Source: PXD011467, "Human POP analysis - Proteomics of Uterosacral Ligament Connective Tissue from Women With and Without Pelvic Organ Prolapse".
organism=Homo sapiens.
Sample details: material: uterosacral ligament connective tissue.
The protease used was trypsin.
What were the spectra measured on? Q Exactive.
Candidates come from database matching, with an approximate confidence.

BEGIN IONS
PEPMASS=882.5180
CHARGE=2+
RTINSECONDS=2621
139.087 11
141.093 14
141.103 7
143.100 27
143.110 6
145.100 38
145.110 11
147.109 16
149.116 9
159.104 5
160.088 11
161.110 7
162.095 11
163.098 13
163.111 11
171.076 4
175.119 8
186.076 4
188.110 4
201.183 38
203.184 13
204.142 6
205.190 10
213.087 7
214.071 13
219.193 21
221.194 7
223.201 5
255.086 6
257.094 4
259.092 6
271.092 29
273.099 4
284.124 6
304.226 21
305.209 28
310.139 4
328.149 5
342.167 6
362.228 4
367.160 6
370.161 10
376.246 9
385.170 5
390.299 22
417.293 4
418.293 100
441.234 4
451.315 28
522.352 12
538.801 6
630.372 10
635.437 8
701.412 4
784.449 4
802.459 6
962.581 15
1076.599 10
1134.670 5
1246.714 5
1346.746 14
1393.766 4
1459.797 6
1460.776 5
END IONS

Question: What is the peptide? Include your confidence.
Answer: (itraq8)-LPDATPTELAK(itraq8)
Chance of being right: 99%

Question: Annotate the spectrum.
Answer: 418.293 is b1 | 451.315 is y1 | 390.299 is a1 | 962.581 is y6 | 1346.746 is y10 | 522.352 is y2 | 630.372 is b3 | 635.437 is y3 | 284.124 is int(PDA) | 802.459 is b5 | 385.170 is int(PDAT) | 1134.670 is y8 | 328.149 is int(PTE) | 310.139 is int(PTE-H2O) | 441.234 is int(PTEL) | 701.412 is b4 | 784.449 is b5-H2O

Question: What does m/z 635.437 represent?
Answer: m/z 635.437, ion y3, the last 3 residues (LAK), charge 1+.

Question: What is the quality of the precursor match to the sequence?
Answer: That is an error of -4.3 ppm, since the calculated m/z is 882.5218.